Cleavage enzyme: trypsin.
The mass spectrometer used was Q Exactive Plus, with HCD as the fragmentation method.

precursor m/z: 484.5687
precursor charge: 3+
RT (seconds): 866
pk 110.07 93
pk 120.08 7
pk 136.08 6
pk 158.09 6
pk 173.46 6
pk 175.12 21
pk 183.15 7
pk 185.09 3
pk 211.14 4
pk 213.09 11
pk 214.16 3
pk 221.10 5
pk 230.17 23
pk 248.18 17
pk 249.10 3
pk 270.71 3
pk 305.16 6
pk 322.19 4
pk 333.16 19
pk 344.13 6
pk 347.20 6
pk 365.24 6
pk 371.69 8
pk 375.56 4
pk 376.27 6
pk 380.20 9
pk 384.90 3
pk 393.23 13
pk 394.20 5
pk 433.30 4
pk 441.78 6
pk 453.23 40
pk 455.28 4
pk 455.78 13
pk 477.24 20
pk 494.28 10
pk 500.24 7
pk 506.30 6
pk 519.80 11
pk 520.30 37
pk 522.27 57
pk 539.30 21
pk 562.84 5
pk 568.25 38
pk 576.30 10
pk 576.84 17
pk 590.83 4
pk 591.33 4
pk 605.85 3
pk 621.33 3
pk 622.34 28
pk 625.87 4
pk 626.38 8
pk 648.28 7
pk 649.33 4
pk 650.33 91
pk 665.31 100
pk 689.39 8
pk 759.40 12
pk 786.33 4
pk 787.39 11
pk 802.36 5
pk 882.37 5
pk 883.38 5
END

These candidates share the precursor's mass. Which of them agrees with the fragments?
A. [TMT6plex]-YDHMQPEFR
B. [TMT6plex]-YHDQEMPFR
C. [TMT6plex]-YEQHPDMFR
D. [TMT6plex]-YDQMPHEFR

Option C.

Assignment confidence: very strong, 99%
Fragment matches: 665.31 (y5), 110.07 (imm. H), 650.33 (b3), 522.27 (b2), 453.23 (y3), 568.25 (y4), 622.34 (a3), 230.17 (intact tag), 175.12 (y1), 333.16 (y5 2+), 393.23 (b1), 759.40 (a4), 213.09 (internal PD), 787.39 (b4), 494.28 (a2), 500.24 (b6 2+), 648.28 (y5-NH3), 120.08 (imm. F), 305.16 (y2-NH3), 365.24 (a1), 136.08 (imm. Y), 344.13 (internal PDM), 158.09 (y1-NH3), 394.20 (b4 2+), 802.36 (y6), 322.19 (y2), 185.09 (internal PD-CO)